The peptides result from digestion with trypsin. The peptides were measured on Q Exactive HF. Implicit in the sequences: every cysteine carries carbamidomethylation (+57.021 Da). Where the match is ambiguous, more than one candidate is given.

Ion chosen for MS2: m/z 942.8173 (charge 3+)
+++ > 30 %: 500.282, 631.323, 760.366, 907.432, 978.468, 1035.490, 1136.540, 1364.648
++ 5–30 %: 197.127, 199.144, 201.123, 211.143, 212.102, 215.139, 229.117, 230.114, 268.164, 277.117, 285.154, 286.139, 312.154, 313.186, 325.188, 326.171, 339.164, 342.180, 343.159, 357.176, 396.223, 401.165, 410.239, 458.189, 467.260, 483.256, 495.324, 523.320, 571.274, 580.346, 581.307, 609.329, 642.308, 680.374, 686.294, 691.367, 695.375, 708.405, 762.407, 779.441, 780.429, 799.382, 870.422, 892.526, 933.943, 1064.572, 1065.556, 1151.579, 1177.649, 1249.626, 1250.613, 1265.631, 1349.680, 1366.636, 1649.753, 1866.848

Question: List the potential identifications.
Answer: VVNPLGQAIDGLGDIDLTGAFEMPLDR, 99%

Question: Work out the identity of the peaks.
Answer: 500.282 = y(4); 631.323 = y(5); 760.366 = y(6); 907.432 = y(7); 978.468 = y(8); 1035.490 = y(9); 1136.540 = y(10); 1249.626 = y(11); 1364.648 = y(12); 199.144 = b(2); 313.186 = b(3); 410.239 = b(4); 523.320 = b(5); 580.346 = b(6); 708.405 = b(7); 779.441 = b(8); 892.526 = b(9); 1064.572 = b(11); 1177.649 = b(12); 483.256 = y(4)-NH3; 691.367 = b(7)-NH3; 762.407 = b(8)-NH3; 197.127 = internal LT-H2O; 201.123 = internal ID-CO; 211.143 = internal PL; 212.102 = internal NP; 215.139 = internal LT; 229.117 = internal ID; 230.114 = internal TGA; 268.164 = internal PLG; 277.117 = internal FE; 286.139 = internal IDG; 325.188 = internal NPL; 326.171 = internal PLD; 343.159 = internal DGLG; 357.176 = internal AIDG; 396.223 = internal PLGQ; 401.165 = internal GDID; 467.260 = internal PLGQA

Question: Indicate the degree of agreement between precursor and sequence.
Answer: Expected m/z 942.8163; deviation +1.1 ppm.